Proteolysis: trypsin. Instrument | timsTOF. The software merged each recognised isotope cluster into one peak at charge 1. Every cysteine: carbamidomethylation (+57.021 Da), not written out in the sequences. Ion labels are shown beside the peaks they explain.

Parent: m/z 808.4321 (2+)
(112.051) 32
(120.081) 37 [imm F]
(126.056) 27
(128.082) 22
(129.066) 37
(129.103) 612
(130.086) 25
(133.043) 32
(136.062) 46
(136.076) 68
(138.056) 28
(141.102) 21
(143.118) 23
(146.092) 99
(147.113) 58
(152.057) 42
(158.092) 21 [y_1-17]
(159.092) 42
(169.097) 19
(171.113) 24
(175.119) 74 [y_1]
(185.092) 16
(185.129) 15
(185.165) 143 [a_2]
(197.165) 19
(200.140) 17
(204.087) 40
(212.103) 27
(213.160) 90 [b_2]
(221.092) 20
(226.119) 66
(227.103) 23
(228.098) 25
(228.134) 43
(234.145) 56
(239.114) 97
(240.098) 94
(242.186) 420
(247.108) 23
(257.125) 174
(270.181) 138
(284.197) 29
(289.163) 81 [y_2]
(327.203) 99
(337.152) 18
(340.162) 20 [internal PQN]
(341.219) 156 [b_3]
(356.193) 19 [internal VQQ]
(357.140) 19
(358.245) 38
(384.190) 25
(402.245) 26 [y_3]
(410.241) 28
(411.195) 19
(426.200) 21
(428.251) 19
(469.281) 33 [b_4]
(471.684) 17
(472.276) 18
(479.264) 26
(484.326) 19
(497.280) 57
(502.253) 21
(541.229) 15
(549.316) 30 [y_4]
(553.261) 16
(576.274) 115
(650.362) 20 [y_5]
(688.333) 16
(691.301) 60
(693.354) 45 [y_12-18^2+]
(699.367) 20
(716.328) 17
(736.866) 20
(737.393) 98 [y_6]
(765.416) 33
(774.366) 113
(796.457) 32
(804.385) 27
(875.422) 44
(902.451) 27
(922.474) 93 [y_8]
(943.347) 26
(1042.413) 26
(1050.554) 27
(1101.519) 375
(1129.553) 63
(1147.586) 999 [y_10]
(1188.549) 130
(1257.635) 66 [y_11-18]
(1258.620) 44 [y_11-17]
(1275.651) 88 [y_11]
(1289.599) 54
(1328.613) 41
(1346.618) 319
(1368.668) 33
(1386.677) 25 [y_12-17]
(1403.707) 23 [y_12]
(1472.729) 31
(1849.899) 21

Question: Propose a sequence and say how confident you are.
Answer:
1) LVQQPQNASTFINR (99%)

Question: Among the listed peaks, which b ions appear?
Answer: b2, b3 and b4.